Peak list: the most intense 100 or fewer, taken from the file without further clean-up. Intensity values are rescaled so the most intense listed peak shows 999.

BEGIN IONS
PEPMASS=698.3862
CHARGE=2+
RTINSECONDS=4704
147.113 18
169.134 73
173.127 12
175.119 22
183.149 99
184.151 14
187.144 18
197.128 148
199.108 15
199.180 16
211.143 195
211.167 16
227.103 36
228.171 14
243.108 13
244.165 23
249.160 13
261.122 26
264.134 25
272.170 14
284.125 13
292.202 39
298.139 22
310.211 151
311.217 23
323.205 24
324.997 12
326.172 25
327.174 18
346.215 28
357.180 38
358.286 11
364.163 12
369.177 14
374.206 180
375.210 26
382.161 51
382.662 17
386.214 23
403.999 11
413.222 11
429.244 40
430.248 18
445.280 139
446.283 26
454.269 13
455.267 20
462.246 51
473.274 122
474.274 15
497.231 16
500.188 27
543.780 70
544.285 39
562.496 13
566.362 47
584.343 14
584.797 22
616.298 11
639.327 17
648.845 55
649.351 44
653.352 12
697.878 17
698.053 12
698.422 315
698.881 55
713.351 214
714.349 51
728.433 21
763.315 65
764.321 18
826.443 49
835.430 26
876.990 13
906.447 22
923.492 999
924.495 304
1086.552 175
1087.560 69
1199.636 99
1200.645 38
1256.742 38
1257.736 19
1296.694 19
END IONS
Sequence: VPLYPLPTENPR - confident
Chemical formula: C65H102N16O18 | Monoisotopic mass: 1394.7558 Da | Precursor error: +1.5 ppm | Matched intensity: 74% | Precursor neutral mass: 1394.758 Da | Stretches of unproven order: T8-E9
Identified fragments: 169.134 = a2; 175.119 = y1; 183.149 = internal-PL-CO; 184.151 = internal-PL-CO 13C; 197.128 = b2; 199.108 = internal-PT; 211.143 = internal-PL; 261.122 = internal-YP; 272.170 = y2; 292.202 = b3-H2O; 310.211 = b3; 311.217 = b3 13C; 357.180 = y6++; 374.206 = internal-PLY; 375.210 = internal-PLY 13C; 386.214 = y3; 445.280 = a4; 446.283 = a4 13C; 455.267 = b4-H2O; 462.246 = y8++; 473.274 = b4; 474.274 = b4 13C; 543.780 = y9++; 544.285 = y9++ 13C; 584.343 = internal-PLYPL; 616.298 = y5; 648.845 = y11++; 649.351 = y11++ 13C; 713.351 = y6; 714.349 = y6 13C; 826.443 = y7; 906.447 = y8-NH3; 923.492 = y8; 924.495 = y8 13C; 1086.552 = y9; 1087.560 = y9 13C; 1199.636 = y10; 1200.645 = y10 13C; 1296.694 = y11

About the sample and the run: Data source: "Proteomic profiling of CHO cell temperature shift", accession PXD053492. This one is from Cricetulus griseus. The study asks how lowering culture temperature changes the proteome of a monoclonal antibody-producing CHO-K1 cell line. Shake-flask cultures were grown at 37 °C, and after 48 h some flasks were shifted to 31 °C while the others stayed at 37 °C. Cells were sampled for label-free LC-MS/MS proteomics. Sample details: strain: CHO-K1 (monoclonal antibody producing); material: cells; medium: SFM-II; treatment: temperature shift to 31 °C. Proteolysis was carried out with trypsin. Instrument: Orbitrap Eclipse (fragmentation by HCD).